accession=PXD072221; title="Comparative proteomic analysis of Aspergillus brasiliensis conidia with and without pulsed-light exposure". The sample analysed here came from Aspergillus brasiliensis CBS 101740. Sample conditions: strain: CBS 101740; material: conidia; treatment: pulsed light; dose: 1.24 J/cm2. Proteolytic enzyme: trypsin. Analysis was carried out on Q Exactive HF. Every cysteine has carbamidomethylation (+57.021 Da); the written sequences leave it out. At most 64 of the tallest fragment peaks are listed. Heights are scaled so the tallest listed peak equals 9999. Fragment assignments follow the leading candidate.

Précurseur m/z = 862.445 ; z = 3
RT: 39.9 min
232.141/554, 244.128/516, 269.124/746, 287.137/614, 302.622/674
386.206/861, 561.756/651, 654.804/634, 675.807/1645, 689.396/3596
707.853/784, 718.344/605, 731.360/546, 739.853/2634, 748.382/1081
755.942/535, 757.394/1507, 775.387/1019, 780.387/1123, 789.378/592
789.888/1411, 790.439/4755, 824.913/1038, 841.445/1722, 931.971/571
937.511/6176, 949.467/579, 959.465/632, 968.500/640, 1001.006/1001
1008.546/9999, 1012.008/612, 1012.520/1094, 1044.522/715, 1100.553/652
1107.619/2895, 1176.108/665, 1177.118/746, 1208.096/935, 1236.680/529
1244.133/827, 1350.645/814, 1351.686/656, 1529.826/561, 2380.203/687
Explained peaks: y2 +GR at 232.141; y7 at 689.396; y8 +T at 790.439; y9 +F at 937.511; y10 +A at 1008.546; y11 +V at 1107.619; y17++ at 931.971; y20++ +ISH at 1100.553; y23++ +GSA at 1208.096; b5 at 386.206; b11++ at 561.756; b13++ +ID at 675.807; b14++ +K at 739.853; b15++ +V at 789.378; b16++ +A at 824.913; y23-CH4SO++ at 1176.108; b15-H2O++ at 780.387; b20-H2O++ at 1012.008; internal DK at 244.128; internal AGSA at 287.137
Possible identities:
1. VAGSAISHHM(ox)DIDKVAFTGSTLVGR | 90%
Mods: oxidation on M10; Intensity explained: 66%; Bonds covered: 11 of 24; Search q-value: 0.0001; From protein: Aldehyde dehydrogenase (ASPBRDRAFT_194438, A0A1L9UPC5); Protein positions: 224-248; Neutral mass: 2584.313 Da; Residues the ladder does not order: V1-A2, G3-A5, I6-H8, H9-D11, I12-D13, G19-V23, G24-R25